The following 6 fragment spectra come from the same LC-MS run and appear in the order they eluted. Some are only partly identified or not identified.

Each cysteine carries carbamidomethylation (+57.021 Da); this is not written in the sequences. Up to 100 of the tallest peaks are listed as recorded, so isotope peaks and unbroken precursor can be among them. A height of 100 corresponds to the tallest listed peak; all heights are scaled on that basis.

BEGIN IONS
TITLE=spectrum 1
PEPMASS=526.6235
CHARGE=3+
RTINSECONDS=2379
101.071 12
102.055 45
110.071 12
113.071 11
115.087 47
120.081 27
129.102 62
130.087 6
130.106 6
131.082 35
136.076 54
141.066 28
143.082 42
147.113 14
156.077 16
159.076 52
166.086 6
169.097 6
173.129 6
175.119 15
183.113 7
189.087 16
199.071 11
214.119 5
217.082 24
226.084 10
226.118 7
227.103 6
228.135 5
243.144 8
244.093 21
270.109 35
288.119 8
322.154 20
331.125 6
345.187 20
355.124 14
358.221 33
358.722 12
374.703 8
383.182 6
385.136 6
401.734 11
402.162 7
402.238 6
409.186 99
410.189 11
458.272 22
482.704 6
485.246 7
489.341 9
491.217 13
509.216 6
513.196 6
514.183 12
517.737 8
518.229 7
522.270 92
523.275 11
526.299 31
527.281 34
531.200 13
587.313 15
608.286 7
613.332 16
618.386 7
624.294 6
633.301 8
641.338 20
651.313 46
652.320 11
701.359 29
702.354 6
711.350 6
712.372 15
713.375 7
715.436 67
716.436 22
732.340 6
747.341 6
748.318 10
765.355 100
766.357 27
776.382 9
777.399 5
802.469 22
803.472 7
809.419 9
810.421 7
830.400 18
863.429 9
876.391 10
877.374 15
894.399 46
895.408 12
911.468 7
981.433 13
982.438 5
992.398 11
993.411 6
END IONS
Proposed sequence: LNKGEAYSPETLKK
Assignment confidence: confident, 99%
Not ruled out: none close
Chemical formula: C70H116N18O23; Intensity explained: 22%; Bonds covered: 7 of 13
Ion assignments: immonium E at 102.055; y1-H2O at 129.102; y1-NH3 at 130.087; y1-H2O isotope at 130.106; immonium Y at 136.076; y1 at 147.113; b2 at 228.135; y6++ at 358.221; y6++ isotope at 358.722; y7++ at 401.734; y7++ isotope at 402.238; y4 at 489.341; b6 at 613.332; y5 at 618.386; y6 at 715.436; y6 isotope at 716.436; y7 at 802.469; y7 isotope at 803.472; b8 at 863.429
Apparently also in the isolation window: ASENELSM(+15.99)R (2+), giving b2 at 159.076; y1 at 175.119; b3 at 288.119; y2 at 322.154; b4 at 402.162; y3 at 409.186; y4 at 522.270; y5 at 651.313; y6 at 765.355; y7 at 894.399; y8 at 981.433

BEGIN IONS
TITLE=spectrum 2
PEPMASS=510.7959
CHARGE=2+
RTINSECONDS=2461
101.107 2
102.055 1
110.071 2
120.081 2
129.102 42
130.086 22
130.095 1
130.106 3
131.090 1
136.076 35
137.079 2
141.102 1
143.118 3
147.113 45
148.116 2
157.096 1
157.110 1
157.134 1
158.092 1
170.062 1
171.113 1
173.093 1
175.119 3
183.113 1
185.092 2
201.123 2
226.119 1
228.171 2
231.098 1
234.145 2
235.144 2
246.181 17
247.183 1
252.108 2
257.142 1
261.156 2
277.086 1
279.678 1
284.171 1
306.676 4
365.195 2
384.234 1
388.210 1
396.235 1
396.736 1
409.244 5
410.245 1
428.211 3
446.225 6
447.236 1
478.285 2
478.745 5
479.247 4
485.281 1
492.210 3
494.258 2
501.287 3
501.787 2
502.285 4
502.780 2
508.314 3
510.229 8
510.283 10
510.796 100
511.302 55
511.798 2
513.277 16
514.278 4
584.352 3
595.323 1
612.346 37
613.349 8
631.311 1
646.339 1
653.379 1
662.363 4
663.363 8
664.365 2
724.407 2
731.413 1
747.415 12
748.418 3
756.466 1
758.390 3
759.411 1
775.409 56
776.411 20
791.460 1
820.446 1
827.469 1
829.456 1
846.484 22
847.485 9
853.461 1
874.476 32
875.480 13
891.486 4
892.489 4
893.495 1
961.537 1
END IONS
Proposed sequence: RLNEVYVK
Assignment confidence: confident, 98%
Not ruled out: none close
Chemical formula: C46H77N13O13; Intensity explained: 82%; Bonds covered: 5 of 7
Ion assignments: immonium K at 101.107; immonium E at 102.055; y1-H2O at 129.102; y1-NH3 at 130.086; y1-H2O isotope at 130.106; y1-NH3 isotope at 131.090; immonium Y at 136.076; immonium Y isotope at 137.079; y1 at 147.113; y1 isotope at 148.116; y2-H2O at 228.171; y2 at 246.181; y2 isotope at 247.183; b4++ at 257.142; b5++ at 306.676; b3 at 384.234; b6++ at 388.210; y3 at 409.244; y3 isotope at 410.245; a4 at 485.281; prec-NH3++ at 502.285; y4 at 508.314; prec++ at 510.796; prec++ isotope at 511.302; prec++ 2nd isotope at 511.798; b4 at 513.277; b4 isotope at 514.278; a5 at 584.352; b5-NH3 at 595.323; b5 at 612.346; b5 isotope at 613.349; a6 at 747.415; a6 isotope at 748.418; b6 at 775.409; b6 isotope at 776.411; a7 at 846.484; a7 isotope at 847.485; b7 at 874.476; b7 isotope at 875.480

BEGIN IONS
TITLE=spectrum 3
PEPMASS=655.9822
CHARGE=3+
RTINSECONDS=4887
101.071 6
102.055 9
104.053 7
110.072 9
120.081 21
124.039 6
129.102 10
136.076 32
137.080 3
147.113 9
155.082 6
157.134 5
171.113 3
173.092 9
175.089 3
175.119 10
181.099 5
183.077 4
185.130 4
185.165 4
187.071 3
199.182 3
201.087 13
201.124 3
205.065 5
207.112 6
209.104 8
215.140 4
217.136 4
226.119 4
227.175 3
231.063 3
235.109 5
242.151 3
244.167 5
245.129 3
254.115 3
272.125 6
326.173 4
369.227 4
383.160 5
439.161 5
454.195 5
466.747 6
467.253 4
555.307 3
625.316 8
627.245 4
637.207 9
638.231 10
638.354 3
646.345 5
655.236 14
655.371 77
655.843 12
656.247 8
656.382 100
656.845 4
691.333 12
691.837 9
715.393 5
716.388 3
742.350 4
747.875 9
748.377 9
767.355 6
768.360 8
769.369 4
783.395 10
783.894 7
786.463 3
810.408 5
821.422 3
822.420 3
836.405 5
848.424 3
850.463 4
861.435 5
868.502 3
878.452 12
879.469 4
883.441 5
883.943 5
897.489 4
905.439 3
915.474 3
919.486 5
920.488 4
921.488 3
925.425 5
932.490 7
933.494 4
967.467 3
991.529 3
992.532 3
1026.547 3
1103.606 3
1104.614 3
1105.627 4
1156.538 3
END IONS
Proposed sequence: EAAEAIAYLEAERDASEK
Assignment confidence: fairly confident, 90%
Not ruled out: none close
Chemical formula: C83H132N22O33; Intensity explained: 26%; Bonds covered: 8 of 17
Ion assignments: a1 at 102.055; y1-H2O at 129.102; immonium Y at 136.076; immonium Y isotope at 137.080; y1 at 147.113; a2 at 173.092; b2-H2O at 183.077; b2 at 201.087; y4-NH3++ at 209.104; b3-H2O at 254.115; b3 at 272.125; b4-H2O at 383.160; b5-H2O at 454.195; y12++ at 691.333; y12++ isotope at 691.837; y13++ at 747.875; y13++ isotope at 748.377; y14++ at 783.395; y14++ isotope at 783.894; y16++ at 883.441; y16++ isotope at 883.943; y8 at 905.439; b9 at 932.490; b9 isotope at 933.494

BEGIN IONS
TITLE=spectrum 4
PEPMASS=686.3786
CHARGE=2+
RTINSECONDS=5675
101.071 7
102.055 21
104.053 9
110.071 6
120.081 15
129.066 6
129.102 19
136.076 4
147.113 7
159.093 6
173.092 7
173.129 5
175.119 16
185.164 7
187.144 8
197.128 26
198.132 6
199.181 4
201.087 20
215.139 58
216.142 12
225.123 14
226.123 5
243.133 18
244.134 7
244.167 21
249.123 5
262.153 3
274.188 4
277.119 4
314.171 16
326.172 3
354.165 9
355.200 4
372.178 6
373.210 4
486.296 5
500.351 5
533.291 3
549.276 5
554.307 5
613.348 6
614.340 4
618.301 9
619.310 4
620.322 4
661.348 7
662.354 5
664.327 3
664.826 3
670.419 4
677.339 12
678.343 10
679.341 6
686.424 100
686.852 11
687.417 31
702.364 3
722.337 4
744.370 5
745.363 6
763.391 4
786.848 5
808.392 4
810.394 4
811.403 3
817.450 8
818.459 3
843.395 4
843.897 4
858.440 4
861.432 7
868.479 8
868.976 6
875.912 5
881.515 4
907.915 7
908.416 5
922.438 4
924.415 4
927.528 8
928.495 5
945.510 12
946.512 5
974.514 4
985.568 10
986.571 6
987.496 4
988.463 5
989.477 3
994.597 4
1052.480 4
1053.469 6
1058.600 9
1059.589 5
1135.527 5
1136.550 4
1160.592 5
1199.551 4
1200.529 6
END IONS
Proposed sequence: AEILQM(+15.99)ALLEPK
Assignment confidence: confident, 99%
Not ruled out: none close
Chemical formula: C61H106N14O19S; Intensity explained: 24%; Bonds covered: 9 of 11
Ion assignments: immonium Q at 101.071; immonium E at 102.055; immonium M at 104.053; y1-H2O at 129.102; y1 at 147.113; a2 at 173.092; b2 at 201.087; y2 at 244.167; b3 at 314.171; y3-H2O at 355.200; y3 at 373.210; y4 at 486.296; y6 at 670.419; b6 at 702.364; y7 at 817.450; y7 isotope at 818.459; b8-H2O at 868.479; y8-CH4SO at 881.515; y8-NH3 at 928.495; y8 at 945.510; y8 isotope at 946.512; y9-CH4SO at 994.597; y9 at 1058.600

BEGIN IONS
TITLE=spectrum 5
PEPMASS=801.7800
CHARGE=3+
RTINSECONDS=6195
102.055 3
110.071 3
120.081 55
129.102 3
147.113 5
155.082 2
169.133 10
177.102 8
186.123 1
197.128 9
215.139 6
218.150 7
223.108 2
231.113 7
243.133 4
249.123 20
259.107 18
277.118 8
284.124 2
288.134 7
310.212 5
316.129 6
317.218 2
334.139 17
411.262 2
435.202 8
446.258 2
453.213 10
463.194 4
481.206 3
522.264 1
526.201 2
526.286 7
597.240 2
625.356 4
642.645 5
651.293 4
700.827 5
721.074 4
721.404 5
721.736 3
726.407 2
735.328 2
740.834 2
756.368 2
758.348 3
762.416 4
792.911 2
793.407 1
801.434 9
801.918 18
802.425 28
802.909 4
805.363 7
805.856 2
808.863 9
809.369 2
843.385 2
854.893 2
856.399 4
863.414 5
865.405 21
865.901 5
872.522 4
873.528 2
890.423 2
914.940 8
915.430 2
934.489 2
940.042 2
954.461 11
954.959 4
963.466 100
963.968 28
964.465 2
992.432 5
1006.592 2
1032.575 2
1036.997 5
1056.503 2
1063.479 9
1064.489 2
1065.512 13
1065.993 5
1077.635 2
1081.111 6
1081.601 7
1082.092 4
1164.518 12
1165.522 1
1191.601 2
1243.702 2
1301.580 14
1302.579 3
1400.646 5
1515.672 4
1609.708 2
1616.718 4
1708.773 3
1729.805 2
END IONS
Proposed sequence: LEPGETILVHAGGSGIGTAAIQLAK
Assignment confidence: fairly confident, 90%
Not ruled out: none close
Chemical formula: C106H179N29O34; Intensity explained: 9%; Bonds covered: 7 of 24
Ion assignments: immonium E at 102.055; immonium H at 110.071; y1-H2O at 129.102; y1 at 147.113; a2 at 215.139; y2 at 218.150; b2 at 243.133; y23+++ at 721.074; y23+++ isotope at 721.404; y23+++ 2nd isotope at 721.736; y16++ at 726.407; y9 at 872.522; y9 isotope at 873.528; y22++ at 1032.575; y23++ at 1081.111; y14 at 1243.702
Apparently also in the isolation window: EFGFPVLTDVHTAEQCEEVAK (3+), giving b2 at 277.118; y3 at 317.218; b3 at 334.139; y4 at 446.258; b4 at 481.206; y6 at 735.328; y8 at 992.432; y10 at 1164.518; y11 at 1301.580; y12 at 1400.646; y13 at 1515.672; y14 at 1616.718; y15 at 1729.805

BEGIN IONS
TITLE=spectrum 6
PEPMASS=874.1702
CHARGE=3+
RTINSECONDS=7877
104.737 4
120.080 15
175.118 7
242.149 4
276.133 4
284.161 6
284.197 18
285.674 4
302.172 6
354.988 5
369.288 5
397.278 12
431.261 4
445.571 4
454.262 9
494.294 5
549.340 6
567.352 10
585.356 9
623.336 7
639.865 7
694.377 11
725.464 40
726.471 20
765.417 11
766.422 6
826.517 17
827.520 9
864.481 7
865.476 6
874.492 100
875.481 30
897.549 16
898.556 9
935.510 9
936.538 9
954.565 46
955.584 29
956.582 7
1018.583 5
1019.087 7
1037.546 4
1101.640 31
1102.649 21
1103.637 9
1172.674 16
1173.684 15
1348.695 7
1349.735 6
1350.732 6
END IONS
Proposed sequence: LGIISTPPSLVEAAVAFGATPIQVLR
Assignment confidence: tentative, 45%
Not ruled out: LGIISTPPSLVEAAVAFGATPLQVLR [tentative, 45%]
Ion assignments (best match): immonium F at 120.080; y1 at 175.118; int(IQ) at 242.149; int(AFG) at 276.133; int(IST-H2O) at 284.161; b3 at 284.197; int(IST) at 302.172; a4 at 369.288; b4 at 397.278; int(PPSLV) at 494.294; b6-H2O at 567.352; b6 at 585.356; int(PPSLVE) at 623.336; y6 at 725.464; y6 isotope at 726.471; y7 at 826.517; y7 isotope at 827.520; y8 at 897.549; y8 isotope at 898.556; y9 at 954.565; y20++ at 1018.583; y20++ isotope at 1019.087; y10 at 1101.640; y10 isotope at 1102.649; y11 at 1172.674; y11 isotope at 1173.684

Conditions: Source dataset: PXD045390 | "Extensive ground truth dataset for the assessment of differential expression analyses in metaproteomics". Proteins were subjected to digestion with trypsin. Note that the data were acquired on Orbitrap Exploris 480 with HCD fragmentation.